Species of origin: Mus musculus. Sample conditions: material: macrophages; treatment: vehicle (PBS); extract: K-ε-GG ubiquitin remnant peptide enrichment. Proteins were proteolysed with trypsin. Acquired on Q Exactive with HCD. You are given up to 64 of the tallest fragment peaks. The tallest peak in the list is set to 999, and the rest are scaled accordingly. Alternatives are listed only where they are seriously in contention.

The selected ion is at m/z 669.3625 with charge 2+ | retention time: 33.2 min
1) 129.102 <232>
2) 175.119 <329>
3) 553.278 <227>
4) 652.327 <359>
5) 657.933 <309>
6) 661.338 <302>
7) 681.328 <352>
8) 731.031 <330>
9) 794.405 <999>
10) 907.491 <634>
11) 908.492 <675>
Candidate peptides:
- TSK[GG]LLQSQYR | 99%
Mass error: +0.4 ppm
Protein's organism: Mus musculus
Observed mass: 1336.710 Da
Residues the ladder does not order: T1-K3, S7-Y9
Peak labels:
- 175.119: y1
- 553.278: y4
- 681.328: y5
- 794.405: y6
- 907.491: y7
- 908.492: y7 iso1